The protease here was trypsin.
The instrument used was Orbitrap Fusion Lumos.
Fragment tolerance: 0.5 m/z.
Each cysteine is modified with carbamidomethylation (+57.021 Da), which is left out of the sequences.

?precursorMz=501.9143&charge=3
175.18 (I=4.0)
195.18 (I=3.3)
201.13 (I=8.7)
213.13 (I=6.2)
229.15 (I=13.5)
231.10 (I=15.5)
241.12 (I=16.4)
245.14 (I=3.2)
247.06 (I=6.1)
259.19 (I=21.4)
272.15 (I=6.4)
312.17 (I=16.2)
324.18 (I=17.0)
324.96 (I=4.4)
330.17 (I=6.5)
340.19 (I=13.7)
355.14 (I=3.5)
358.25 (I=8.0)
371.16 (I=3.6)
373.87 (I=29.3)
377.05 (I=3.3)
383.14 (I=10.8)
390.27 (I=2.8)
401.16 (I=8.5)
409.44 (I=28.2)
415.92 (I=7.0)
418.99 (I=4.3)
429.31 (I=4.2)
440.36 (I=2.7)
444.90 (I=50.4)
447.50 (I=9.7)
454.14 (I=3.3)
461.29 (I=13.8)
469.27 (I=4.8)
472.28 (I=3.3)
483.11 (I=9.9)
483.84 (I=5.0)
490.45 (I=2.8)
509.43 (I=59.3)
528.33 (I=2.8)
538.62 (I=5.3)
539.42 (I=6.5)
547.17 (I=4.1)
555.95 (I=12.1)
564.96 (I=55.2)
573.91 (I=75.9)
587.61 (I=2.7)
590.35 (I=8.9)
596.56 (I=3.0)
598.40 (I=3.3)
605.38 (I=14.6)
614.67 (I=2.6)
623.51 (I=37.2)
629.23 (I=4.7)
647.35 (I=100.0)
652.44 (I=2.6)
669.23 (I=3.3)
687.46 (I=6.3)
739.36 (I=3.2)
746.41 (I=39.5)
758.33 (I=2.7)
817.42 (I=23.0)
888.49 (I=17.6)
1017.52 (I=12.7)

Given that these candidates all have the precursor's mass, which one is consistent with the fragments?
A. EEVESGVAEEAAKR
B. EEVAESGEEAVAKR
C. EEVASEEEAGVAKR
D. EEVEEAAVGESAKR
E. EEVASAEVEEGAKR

Candidate D: EEVEEAAVGESAKR. Matched ions (b and y): 10 for A, 9 for B, 9 for C, 20 for D and 10 for E.

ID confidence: very strong, 99%
Peak annotations:
175.18: y1
231.10: a2 or y4 2+
241.12: b2-H2O
259.19: b2
324.18: y6 2+
330.17: a3
340.19: b3-H2O or y10 3+
358.25: b3
373.87: y7 2+
383.14: y11 3+
409.44: y8 2+
429.31: b8 2+
444.90: y9 2+
461.29: y4
469.27: b4-H2O
509.43: y10 2+
573.91: y11 2+
590.35: y5
623.51: y12 2+
647.35: y6
669.23: b6-H2O
746.41: y7
758.33: b7
817.42: y8
888.49: y9
1017.52: y10